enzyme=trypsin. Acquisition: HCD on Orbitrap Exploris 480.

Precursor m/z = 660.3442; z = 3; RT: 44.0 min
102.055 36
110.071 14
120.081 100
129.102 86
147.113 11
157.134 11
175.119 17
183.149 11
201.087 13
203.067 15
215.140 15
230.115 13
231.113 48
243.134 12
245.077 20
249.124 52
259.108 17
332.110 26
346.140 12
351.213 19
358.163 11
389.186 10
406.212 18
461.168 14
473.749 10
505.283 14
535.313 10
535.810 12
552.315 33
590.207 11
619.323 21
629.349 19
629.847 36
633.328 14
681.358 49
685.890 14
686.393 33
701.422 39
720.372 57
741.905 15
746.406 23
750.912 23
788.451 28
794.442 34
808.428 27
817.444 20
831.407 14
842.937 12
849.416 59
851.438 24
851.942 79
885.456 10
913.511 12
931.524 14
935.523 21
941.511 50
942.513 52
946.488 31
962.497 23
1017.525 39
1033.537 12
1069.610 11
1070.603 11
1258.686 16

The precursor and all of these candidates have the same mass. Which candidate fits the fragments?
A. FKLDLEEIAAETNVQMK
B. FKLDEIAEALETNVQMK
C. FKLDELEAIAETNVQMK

The peptide is FKLDEIAEALETNVQMK (B).

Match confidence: 99%
Identified fragments: 102.06 = imm E, 120.08 = imm F, 129.10 = y(1)-H2O, 147.11 = y(1), 358.16 = internal LDE, 389.19 = y(3)-NH3, 406.21 = y(3), 473.75 = b(8)^2, 505.28 = y(4), 619.32 = y(5), 633.33 = b(5), 720.37 = y(6), 746.41 = b(6), 817.44 = b(7), 831.41 = y(7)-H2O, 849.42 = y(7), 851.44 = b(15)^2, 946.49 = b(8), 962.50 = y(8), 1017.53 = b(9), 1033.54 = y(9)